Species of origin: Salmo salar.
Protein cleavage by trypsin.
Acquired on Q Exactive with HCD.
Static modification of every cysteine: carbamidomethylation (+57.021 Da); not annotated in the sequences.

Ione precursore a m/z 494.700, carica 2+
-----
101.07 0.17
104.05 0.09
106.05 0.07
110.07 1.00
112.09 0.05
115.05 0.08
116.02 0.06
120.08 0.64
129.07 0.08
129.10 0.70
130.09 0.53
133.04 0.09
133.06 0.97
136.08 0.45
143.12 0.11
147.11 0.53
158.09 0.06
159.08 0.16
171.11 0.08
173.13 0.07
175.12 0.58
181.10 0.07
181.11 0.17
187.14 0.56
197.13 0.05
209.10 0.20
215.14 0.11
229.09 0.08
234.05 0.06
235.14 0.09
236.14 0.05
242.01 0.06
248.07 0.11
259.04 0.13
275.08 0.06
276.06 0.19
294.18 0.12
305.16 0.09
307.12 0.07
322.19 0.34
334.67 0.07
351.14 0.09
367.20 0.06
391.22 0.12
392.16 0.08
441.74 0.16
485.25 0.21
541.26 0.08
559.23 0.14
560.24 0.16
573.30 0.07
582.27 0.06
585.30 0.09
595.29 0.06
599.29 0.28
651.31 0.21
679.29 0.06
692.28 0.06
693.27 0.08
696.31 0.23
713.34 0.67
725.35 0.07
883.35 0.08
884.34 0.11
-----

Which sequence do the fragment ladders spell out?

Taking the precursor at m/z 494.700 with its charge of 2+, we get a neutral mass of 987.385 Da.

y-ion ladder, read starting at the C-terminus, from H2O plus a proton (19.018):
y1 175.12: +156.10 = R
y2 322.19: +147.07 = F
y3 485.25: +163.06 = Y
y4 599.29: +114.04 = N
y5 713.34: +114.05 = N
Delta mass, final y ion to intact peptide (MH+): 275.05 = possibly C(+57.02) + D (order not shown)

Reading, N- to C-terminus: <275.05>NNYFR (unresolved stretches are given as masses).

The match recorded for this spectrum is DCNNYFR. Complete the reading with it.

The gap of 275.05 is DC(cam), calculated 275.058.
The peptide's calculated mass is 987.387 Da.

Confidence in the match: 99%
Peak annotations:
  112.09 immonium R-NH3
  120.08 immonium F
  133.04 immonium C(cam)
  136.08 immonium Y
  158.09 y1-NH3
  175.12 y1
  248.07 a2
  276.06 b2
  305.16 y2-NH3
  322.19 y2
  392.16 internal NNY
  485.25 y3
  582.27 y4-NH3
  599.29 y4
  696.31 y5-NH3
  713.34 y5